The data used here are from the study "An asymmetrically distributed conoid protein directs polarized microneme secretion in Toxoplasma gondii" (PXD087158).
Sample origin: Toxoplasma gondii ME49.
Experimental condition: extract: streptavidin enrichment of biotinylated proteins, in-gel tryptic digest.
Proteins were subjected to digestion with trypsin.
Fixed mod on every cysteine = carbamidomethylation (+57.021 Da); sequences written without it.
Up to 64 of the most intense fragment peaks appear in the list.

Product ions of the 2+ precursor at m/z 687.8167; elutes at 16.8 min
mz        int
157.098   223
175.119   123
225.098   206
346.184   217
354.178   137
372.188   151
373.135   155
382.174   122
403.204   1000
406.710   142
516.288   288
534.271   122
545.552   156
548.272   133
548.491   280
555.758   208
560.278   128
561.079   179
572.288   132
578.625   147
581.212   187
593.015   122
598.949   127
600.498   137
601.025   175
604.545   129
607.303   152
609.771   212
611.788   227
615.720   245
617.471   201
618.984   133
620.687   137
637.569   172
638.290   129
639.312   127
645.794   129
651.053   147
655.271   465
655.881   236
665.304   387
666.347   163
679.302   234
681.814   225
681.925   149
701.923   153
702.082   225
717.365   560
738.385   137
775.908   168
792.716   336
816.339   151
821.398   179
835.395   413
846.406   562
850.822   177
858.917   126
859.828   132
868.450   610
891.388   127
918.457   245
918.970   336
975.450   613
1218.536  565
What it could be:
1) GVGGEEESNIGGGGR	firm, 99%
Molecular formula: C53H87N19O24; Precursor error: +1.2 ppm; Intensity explained: 34%; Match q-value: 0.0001; Species: Toxoplasma gondii; Neutral mass: 1373.619 Da
Fragment matches: y1 (175.119), y4 (346.184), y5 (403.204), y6 (516.288), y8 (717.365), y9 (846.406), y10 (975.450), y13 (1218.536), y13^2 (609.771), b2 (157.098), b5-18 (382.174), p-17^2 (679.302), int SNIG (372.188), int GGEE (373.135)